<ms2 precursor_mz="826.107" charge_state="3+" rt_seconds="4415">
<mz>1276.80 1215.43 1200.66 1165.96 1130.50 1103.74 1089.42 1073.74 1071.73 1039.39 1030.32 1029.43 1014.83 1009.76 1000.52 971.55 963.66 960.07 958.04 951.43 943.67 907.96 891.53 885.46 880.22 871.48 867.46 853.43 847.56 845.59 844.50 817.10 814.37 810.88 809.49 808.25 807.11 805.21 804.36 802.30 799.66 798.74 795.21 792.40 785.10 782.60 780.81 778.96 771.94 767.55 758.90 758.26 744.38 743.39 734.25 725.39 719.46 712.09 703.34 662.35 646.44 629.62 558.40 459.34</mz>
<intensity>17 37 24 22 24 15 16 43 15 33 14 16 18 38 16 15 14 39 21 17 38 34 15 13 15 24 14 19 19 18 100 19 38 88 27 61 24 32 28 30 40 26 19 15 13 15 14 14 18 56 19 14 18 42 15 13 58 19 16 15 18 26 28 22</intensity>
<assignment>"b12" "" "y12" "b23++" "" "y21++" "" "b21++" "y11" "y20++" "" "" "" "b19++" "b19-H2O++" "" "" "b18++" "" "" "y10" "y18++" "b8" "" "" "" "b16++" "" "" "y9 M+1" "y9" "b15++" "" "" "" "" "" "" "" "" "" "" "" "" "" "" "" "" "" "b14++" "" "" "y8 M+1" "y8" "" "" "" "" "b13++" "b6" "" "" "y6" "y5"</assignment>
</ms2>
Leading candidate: VGNEYVTKGQTVEQVTNAVGALAK
P(correct): 0.99
Not ruled out: none found
Molecular formula: C107H178N30O37; Monoisotopic mass: 2475.2969 Da; Bond coverage: 13 of 23; Protein: Myosin-2 (Myh2, G3UW82); Protein positions: 409-432; Organism: Mus musculus; Measured neutral mass: 2475.299 Da; Stretches of unproven order: V1-N3, Y5-V6, T7-K8, G9-V12, N17-A18, G20-A21, L22-A23

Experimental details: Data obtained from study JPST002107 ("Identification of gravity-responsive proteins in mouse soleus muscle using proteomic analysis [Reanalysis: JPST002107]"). The origin of the sample is Mus musculus. Digest: trypsin. Spectra were acquired on LTQ Orbitrap Elite. Fragments were measured at unit resolution, so match them within 0.5 m/z.